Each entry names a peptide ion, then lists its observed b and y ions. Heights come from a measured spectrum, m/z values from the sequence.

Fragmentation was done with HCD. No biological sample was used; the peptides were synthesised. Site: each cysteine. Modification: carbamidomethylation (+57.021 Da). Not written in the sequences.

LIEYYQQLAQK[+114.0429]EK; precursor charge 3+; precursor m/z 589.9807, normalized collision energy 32
- (147.113,9) "y1"
- (227.175,34) "b2"
- (276.155,9) "y2"
- (356.218,18) "b3"
- (359.198,2) "y5(2+)"
- (415.740,2) "y6(2+)"
- (518.293,36) "y3"
- (519.281,16) "b4"
- (543.799,2) "y8(2+)"
- (625.330,8) "y9(2+)"
- (646.352,33) "y4"
- (682.345,15) "b5"
- (706.862,3) "y10(2+)"
- (717.389,100) "y5"
- (771.383,3) "y11(2+)"
- (810.403,8) "b6"
- (811.415,3) "b12(2+)"
- (827.925,2) "y12(2+)"
- (830.473,56) "y6"
- (938.462,11) "b7"
- (958.532,29) "y7"
- (1051.546,3) "b8"
- (1086.590,15) "y8"
- (1249.654,10) "y9"
- (1250.642,5) "b10"

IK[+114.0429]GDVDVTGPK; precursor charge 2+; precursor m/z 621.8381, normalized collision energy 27
- (244.166,3) "y2"
- (301.187,5) "y3"
- (356.229,14) "b2"
- (402.235,5) "y4"
- (413.251,2) "b3"
- (501.303,6) "y5"
- (528.278,2) "b4"
- (565.296,65) "y10(2+)"
- (616.330,5) "y6"
- (627.346,2) "b5"
- (715.398,6) "y7"
- (742.373,2) "b6"
- (830.425,6) "y8"
- (841.441,1) "b7"
- (887.447,100) "y9"
- (942.489,1) "b8"
- (999.511,1) "b9"
- (1129.585,6) "y10"

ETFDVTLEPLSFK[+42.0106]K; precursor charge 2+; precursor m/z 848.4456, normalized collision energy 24
- (147.113,6) "y1"
- (231.098,8) "b2"
- (317.218,8) "y2"
- (378.166,2) "b3"
- (464.287,7) "y3"
- (493.193,23) "b4"
- (551.319,14) "y4"
- (592.261,21) "b5"
- (602.353,1) "y10(2+)"
- (664.403,1) "y5"
- (693.309,9) "b6"
- (733.401,4) "y12(2+)"
- (761.456,96) "y6"
- (806.393,6) "b7"
- (890.498,56) "y7"
- (935.436,10) "b8"
- (1003.582,40) "y8"
- (1104.630,100) "y9"
- (1145.573,1) "b10"
- (1203.698,16) "y10"
- (1318.725,15) "y11"
- (1465.794,5) "y12"
- (1549.778,1) "b13"

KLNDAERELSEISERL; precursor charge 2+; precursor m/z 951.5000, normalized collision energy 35
- (242.186,6) "b2"
- (288.203,36) "y2"
- (356.229,3) "b3"
- (471.256,15) "b4"
- (504.278,21) "y4"
- (616.336,21) "y10(2+)"
- (617.362,30) "y5"
- (643.323,18) "b11(2+)"
- (671.336,9) "b6"
- (680.857,3) "y11(2+)"
- (699.865,9) "b12(2+)"
- (716.376,100) "y12(2+)"
- (746.404,6) "y6"
- (773.889,9) "y13(2+)"
- (827.437,9) "b7"
- (830.910,9) "y14(2+)"
- (833.436,18) "y7"
- (885.953,33) "b15(2+)"
- (887.453,21) "y15(2+)"
- (946.520,15) "y8"
- (956.480,9) "b8"
- (1075.563,15) "y9"
- (1285.638,15) "b11"

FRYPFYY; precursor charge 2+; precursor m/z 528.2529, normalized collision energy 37
- (182.081,63) "y1"
- (304.177,26) "b2"
- (345.145,16) "y2"
- (356.184,4) "b5(2+)"
- (467.240,44) "b3"
- (564.293,5) "b4"
- (711.361,100) "b5"
- (874.425,17) "b6"

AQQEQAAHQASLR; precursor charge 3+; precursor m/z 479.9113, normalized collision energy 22
- (200.103,29) "b2"
- (328.162,4) "b3"
- (356.198,2) "y6(2+)"
- (391.717,2) "y7(2+)"
- (427.236,5) "y8(2+)"
- (446.272,2) "y4"
- (457.204,1) "b4"
- (491.265,7) "y9(2+)"
- (555.786,23) "y10(2+)"
- (574.331,2) "y5"
- (619.815,100) "y11(2+)"
- (711.390,1) "y6"

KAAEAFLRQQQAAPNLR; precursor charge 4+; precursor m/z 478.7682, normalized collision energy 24
- (175.119,1) "y1"
- (250.153,21) "y4(2+)"
- (285.672,3) "y5(2+)"
- (309.666,1) "b6(2+)"
- (366.208,2) "b7(2+)"
- (381.880,9) "b10(3+)"
- (400.219,1) "b4"
- (402.246,3) "y3"
- (424.567,22) "b11(3+)"
- (444.259,3) "b8(2+)"
- (448.246,17) "b12(3+)"
- (471.256,8) "b5"
- (499.299,100) "y4"
- (508.288,6) "b9(2+)"
- (570.336,18) "y5"
- (572.317,24) "b10(2+)"
- (591.329,3) "y10(2+)"
- (618.325,6) "b6"
- (636.346,36) "b11(2+)"
- (641.373,12) "y6"
- (647.871,4) "y11(2+)"
- (671.865,43) "b12(2+)"
- (707.383,7) "b13(2+)"

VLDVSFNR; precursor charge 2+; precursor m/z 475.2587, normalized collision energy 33
- (175.119,9) "y1"
- (213.160,16) "b2"
- (289.162,2) "y2"
- (328.187,15) "b3"
- (436.230,7) "y3"
- (523.262,32) "y4"
- (622.331,38) "y5"
- (737.358,100) "y6"
- (850.442,20) "y7"

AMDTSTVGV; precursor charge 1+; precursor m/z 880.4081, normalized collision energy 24
- (203.085,2) "b2"
- (274.176,4) "y3"
- (318.112,5) "b3"
- (375.224,11) "y4"
- (419.159,23) "b4"
- (462.256,12) "y5"
- (506.192,12) "b5"
- (563.304,5) "y6"
- (607.239,42) "b6"
- (678.330,18) "y7"
- (706.308,100) "b7"
- (763.329,21) "b8"